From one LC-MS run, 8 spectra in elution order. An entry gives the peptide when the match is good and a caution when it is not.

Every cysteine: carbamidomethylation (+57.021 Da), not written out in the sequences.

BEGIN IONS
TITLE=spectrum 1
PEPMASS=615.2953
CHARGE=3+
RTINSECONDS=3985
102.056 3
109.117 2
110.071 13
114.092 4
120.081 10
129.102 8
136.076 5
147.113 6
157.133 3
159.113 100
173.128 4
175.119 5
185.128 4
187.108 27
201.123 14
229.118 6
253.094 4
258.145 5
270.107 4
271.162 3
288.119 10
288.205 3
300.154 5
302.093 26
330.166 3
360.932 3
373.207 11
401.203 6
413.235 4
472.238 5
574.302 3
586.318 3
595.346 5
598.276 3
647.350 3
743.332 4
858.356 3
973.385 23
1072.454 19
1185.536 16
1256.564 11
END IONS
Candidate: SVATDIALVDDENESHK selected as M+1
Match confidence: near certain, 99%
PTMs: none | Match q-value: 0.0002 | Measured neutral mass: 1842.864 Da (M+1 peak) | Stretches of unproven order: S1-V2, T4-I6, E12-H16
Ion assignments: 102.056 E immonium, 110.071 H immonium, 129.102 y1-18, 147.113 y1, 157.133 internal IA-28, 159.113 a2, 185.128 internal IA, 187.108 b2, 201.123 internal DI-28, 229.118 internal DI, 258.145 b3, 270.107 internal ATD-18, 288.119 internal ATD, 300.154 internal DIA, 330.166 internal TDI, 401.203 internal ATDI, 743.332 y6, 858.356 y7, 973.385 y8, 1072.454 y9, 1185.536 y10, 1256.564 y11

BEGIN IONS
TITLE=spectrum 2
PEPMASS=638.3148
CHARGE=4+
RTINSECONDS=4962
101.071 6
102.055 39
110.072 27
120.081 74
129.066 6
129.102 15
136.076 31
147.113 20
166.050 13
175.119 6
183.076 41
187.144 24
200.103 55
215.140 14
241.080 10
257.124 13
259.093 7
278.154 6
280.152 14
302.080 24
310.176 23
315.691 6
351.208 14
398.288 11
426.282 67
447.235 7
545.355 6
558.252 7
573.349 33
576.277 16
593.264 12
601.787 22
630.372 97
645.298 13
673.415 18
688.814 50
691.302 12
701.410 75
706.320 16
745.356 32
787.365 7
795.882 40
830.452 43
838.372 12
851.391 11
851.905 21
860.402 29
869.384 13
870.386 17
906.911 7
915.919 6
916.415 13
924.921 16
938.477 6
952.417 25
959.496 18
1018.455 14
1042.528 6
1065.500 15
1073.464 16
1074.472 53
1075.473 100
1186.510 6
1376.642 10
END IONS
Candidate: RIGVFGAEETISSHLNFDEHYK selected as M+1
Match confidence: near certain, 99%
PTMs: none | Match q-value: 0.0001 | Measured neutral mass: 2549.230 Da (M+1 peak) | Stretches of unproven order: R1-V4
Ion assignments: 101.071 internal GA-28, 102.055 E immonium, 110.072 H immonium, 120.081 F immonium, 129.066 internal GA, 129.102 y1-18, 136.076 Y immonium, 147.113 y1, 187.144 internal TI-28, 215.140 internal TI, 241.080 internal EE-18, 259.093 internal EE, 310.176 y2, 315.691 b6^2, 351.208 b7^2, 398.288 a4, 426.282 b4, 447.235 y3, 545.355 a5, 573.349 b5, 576.277 y4, 593.264 y9-17^2, 601.787 y9^2, 630.372 b6, 645.298 y10^2, 673.415 a7, 688.814 y11^2, 691.302 y5, 701.410 b7, 745.356 y12^2, 787.365 y13-17^2, 795.882 y13^2, 830.452 b8, 838.372 y6, 851.391 y14-18^2, 860.402 y14^2, 915.919 y15-18^2, 916.415 y15-17^2, 924.921 y15^2, 952.417 y7, 959.496 b9, 1042.528 b10-18, 1065.500 y8

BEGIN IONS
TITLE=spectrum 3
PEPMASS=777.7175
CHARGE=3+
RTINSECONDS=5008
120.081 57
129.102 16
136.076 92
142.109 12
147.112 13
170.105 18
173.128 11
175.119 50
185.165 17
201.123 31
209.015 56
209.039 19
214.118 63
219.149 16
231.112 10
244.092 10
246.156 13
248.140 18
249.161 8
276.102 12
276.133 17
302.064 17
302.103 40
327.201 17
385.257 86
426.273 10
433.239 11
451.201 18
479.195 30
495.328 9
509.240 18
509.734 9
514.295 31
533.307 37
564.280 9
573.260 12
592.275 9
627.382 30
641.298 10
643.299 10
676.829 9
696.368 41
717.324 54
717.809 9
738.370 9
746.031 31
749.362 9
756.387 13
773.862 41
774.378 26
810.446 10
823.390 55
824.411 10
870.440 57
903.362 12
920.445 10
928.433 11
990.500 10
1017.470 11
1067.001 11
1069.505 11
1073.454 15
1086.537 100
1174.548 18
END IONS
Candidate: EREIDLNM[Oxidation]QVSENELEPLR selected as M+1
Match confidence: near certain, 99%
PTMs: oxidation on M8 | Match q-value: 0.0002 | Measured neutral mass: 2330.131 Da (M+1 peak) | Stretches of unproven order: E1-D5, S11-E14, P17-L18
Ion assignments: 175.119 y1, 385.257 y3, 509.240 b8^2, 514.295 y4, 573.260 b9^2, 627.382 y5, 643.299 b5, 738.370 b6-18, 756.387 b6, 870.440 b7, 1017.470 b8, 1069.505 y9-17, 1086.537 y9

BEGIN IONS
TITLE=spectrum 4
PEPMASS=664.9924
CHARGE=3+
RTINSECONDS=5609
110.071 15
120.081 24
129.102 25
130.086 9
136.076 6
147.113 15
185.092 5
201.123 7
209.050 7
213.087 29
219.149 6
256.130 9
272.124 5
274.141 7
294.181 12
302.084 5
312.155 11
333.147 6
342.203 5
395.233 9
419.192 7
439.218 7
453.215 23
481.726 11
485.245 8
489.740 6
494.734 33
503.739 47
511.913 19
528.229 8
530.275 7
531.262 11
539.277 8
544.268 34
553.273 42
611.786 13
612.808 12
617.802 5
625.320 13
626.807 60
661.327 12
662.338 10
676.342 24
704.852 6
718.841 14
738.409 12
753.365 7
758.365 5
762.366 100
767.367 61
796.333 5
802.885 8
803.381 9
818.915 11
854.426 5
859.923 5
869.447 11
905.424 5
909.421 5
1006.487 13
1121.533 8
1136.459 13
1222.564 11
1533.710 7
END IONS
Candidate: KTEYESFVTFATEYFK selected as M+3
Match confidence: near certain, 98%
PTMs: none | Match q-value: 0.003 | Measured neutral mass: 1991.955 Da (M+3 peak) | Stretches of unproven order: K1-S6, A11-E13
Ion assignments: 120.081 F immonium, 129.102 y1-18, 130.086 y1-17, 136.076 Y immonium, 147.113 y1, 201.123 internal VT, 294.181 y2, 453.215 y7^2, 494.734 y8-18^2, 503.739 y8^2, 544.268 y9-18^2, 553.273 y9^2, 617.802 y10-18^2, 626.807 y10^2, 661.327 y11-18^2, 758.365 y6, 767.367 b13^2, 905.424 y7, 1006.487 y8, 1533.710 b13

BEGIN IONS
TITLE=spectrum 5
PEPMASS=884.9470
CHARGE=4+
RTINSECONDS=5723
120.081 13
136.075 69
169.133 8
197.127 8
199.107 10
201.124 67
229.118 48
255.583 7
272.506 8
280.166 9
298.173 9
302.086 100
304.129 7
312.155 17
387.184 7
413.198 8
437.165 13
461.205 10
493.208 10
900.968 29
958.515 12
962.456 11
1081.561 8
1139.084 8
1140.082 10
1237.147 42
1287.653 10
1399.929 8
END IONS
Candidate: DLYSADPTVTPVDFTIDSSVSDSSEHKGIIIVK selected as M+1
Match confidence: toss-up, 60%
Next best: other (toss-up, 40%)
Measured neutral mass: 3535.759 Da (M+1 peak)
Ion assignments: 120.081 F immonium, 136.075 Y immonium, 169.133 internal PV-28, 197.127 internal PV, 199.107 internal PT, 201.124 a2, 229.118 b2, 280.166 internal PTV-18, 298.173 internal PTV, 312.155 internal PVD, 437.165 internal YSAD, 461.205 b4-18, 900.968 y17^2, 962.456 b9, 1081.561 y20^2, 1139.084 y21^2, 1237.147 y23^2, 1287.653 y24^2

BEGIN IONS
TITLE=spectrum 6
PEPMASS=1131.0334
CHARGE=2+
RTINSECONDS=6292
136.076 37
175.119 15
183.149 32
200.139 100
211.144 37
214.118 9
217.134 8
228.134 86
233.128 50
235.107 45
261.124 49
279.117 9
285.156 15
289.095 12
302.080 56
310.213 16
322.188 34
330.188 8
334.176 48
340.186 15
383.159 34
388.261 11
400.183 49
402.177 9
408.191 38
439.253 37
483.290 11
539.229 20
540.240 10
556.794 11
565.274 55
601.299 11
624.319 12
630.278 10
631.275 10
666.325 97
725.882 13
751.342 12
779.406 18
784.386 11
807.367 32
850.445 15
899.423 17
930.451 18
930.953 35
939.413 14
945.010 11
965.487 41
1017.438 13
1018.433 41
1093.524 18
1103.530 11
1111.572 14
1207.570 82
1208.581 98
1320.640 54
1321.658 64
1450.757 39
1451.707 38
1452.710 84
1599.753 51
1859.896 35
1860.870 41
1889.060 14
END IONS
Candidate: NLGDPYFMINENAITGGEFR selected as M+3
Match confidence: near certain, 99%
PTMs: none | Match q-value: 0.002 | Measured neutral mass: 2260.052 Da (M+3 peak) | Stretches of unproven order: N1-L2, P5-F7, M8-I9, E11-N12, G16-E18
Ion assignments: 136.076 Y immonium, 175.119 y1, 200.139 a2, 228.134 b2, 285.156 b3, 322.188 y2, 383.159 b4-17, 400.183 b4, 408.191 internal PYF, 539.229 internal PYFM, 565.274 y5, 666.325 y6, 779.406 y7, 807.367 b7, 850.445 y8, 1093.524 y10, 1207.570 y11, 1208.581 y11 M+1, 1451.707 y13, 1452.710 y13 M+1

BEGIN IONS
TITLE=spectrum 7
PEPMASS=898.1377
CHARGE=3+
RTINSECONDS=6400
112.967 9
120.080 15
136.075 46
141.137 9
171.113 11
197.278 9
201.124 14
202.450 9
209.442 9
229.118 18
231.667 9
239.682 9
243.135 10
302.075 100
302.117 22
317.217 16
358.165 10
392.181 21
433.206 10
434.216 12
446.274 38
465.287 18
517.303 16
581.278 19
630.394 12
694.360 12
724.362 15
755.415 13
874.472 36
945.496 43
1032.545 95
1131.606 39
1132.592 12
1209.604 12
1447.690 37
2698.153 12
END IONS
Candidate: LDYVADGDRVTLEIVSADEIATAVR selected as M+1
Match confidence: very likely, 90%
PTMs: none | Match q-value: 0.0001 | Measured neutral mass: 2691.391 Da (M+1 peak) | Stretches of unproven order: L1-D2, V4-E13, D18-E19, T22-A23, V24-R25
Ion assignments: 136.075 Y immonium, 171.113 internal VA, 201.124 a2, 229.118 b2, 243.135 internal LE, 392.181 b3, 446.274 y4, 517.303 y5, 630.394 y6, 724.362 b13^2, 874.472 y8, 945.496 y9, 1032.545 y10, 1131.606 y11, 1209.604 b23^2, 1447.690 b13

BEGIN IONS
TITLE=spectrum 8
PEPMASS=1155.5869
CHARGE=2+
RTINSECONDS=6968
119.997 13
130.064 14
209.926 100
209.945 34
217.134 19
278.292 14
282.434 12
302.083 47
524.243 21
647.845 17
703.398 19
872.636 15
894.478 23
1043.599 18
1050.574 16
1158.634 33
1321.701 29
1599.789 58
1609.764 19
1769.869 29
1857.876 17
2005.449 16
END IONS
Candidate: GGINQAGIDYYN[Deamidated]NLINELLSK
Match confidence: likely, 80%
Next best: GGINQAGIDYYNN[Deamidated]LINELLSK (long shot, 10%)
Measured neutral mass: 2309.159 Da
Ion assignments (top candidate): 524.243 b6-17, 703.398 y6, 1043.599 y9, 1158.634 y10, 1321.701 y11, 1599.789 y13

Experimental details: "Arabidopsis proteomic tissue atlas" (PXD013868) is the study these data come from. The material is from Arabidopsis thaliana. Conditions of this sample: strain: Columbia-0; genotype: wild type. The protease used was trypsin. Run on Q Exactive HF, fragmented with HCD.